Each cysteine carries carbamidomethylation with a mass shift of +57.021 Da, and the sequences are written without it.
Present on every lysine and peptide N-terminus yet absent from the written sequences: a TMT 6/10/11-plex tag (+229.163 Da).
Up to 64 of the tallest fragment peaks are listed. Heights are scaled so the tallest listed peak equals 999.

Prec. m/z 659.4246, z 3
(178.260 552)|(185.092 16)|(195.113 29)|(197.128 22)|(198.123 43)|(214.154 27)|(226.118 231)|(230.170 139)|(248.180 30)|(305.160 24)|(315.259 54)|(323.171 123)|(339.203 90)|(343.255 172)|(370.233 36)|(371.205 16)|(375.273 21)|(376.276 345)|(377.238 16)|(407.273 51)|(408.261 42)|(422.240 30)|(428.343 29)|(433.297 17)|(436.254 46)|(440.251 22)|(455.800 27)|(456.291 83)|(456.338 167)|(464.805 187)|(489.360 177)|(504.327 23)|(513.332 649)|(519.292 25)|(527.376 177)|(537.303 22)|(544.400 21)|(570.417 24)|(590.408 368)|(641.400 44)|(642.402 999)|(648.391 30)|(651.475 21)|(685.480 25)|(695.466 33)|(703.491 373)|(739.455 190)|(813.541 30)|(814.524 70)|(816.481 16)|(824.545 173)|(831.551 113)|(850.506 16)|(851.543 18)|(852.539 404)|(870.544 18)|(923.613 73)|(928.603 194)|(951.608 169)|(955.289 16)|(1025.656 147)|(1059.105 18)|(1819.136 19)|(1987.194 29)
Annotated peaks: 195.113: PP internal, 197.128: VP internal, 198.123: PQ-CO internal, 226.118: PQ internal, 230.170: cleaved tag, 315.259: a1, 323.171: PPQ internal, 339.203: PQL internal, 343.255: b1, 376.276: y1, 407.273: y5-H2O²⁺, 422.240: VPPQ internal, 428.343: a2, 436.254: PPQL internal, 440.251: PQLT internal, 455.800: y6-H2O²⁺, 456.291: y6-NH3²⁺, 456.338: b2, 464.805: y6²⁺, 489.360: y2, 504.327: y7-H2O²⁺, 513.332: y7²⁺, 527.376: b3, 537.303: PPQLT internal, 590.408: y3, 642.402: b4, 685.480: y4-H2O, 703.491: y4, 739.455: b5, 813.541: y5-H2O, 814.524: y5-NH3, 824.545: a6, 831.551: y5, 852.539: b6, 923.613: a7, 928.603: y6, 951.608: b7, 1025.656: y7
Candidate: LLADPLVPPQLTIK
Estimated confidence: confident
Not ruled out: -
Modified residues: only the fixed ones
Elemental formula: C88[13C]8H164N18[15N]2O23
Calculated monoisotopic mass: 1975.2487 Da
Precursor mass error: +1.6 ppm
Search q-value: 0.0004
Measured neutral mass: 1975.252 Da

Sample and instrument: Organism(s): Cricetulus griseus. Conditions of this sample: tmt channels: CHO-K1-IgG cells, CHL-YN-IgG cells, lung tissue (triplicates); fraction: 23. Peptides were generated by digestion with trypsin. Which instrument and fragmentation? Orbitrap Fusion Lumos and HCD.